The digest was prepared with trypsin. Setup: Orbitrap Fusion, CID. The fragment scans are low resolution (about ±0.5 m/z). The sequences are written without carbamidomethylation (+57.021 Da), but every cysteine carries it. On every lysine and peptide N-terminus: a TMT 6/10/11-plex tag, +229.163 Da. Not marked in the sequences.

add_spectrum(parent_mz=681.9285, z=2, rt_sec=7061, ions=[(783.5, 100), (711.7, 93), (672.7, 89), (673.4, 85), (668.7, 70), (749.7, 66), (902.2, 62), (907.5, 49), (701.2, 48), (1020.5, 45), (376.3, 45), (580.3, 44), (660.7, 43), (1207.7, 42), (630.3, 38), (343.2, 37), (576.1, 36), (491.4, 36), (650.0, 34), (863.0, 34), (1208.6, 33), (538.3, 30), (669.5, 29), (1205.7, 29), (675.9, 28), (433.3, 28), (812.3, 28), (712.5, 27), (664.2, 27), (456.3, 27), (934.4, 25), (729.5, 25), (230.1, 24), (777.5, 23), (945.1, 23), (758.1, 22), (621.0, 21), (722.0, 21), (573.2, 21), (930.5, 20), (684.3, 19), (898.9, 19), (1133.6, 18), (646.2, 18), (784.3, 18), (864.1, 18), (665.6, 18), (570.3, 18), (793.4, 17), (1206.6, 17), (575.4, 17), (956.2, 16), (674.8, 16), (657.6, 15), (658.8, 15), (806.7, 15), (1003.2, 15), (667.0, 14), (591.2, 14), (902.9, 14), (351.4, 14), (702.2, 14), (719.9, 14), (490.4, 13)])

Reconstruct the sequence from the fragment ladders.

In neutral form, the 2+ precursor at m/z 681.9285 has a mass of 1361.842 Da.

Start at 19.018 (water plus a proton) and follow the y series from the C-terminus:
y1 376.3: +357.3 = K(+229.16)
y2 433.3: +57.0 = G
y3 580.3: +147.0 = F
y5 793.4: +213.1 = a gap (could be G + R, or N + V, in either order)
y6 907.5: +114.1 = N
y7 1020.5: +113.0 = L/I
What remains between the final y ion and the whole peptide (MH+)? 342.3 = L/I with the terminal +229.16

b series, N-terminal end first, starting from the mass of a proton (1.007):
b1 343.2: +342.2 = L/I with the terminal +229.16
b2 456.3: +113.1 = L/I
b3 570.3: +114.0 = N
b4 684.3: +114.0 = N
b5 783.5: +99.2 = V
b6 930.5: +147.0 = F
Remainder from the last b ion to MH+ minus water: 414.3 = a gap (could be G + K(+229.16), in either order)

So the match is LINNVFGK, and its mass works out to 1361.844 Da. These steps cannot tell L from I.

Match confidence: firm
Peak labels: 783.5 b5 | 672.7 prec-H2O++ | 907.5 y6 | 1020.5 y7 | 376.3 y1 | 580.3 y3 | 343.2 b1 | 433.3 y2 | 456.3 b2 | 930.5 b6 | 684.3 b4 | 570.3 b3 | 793.4 y5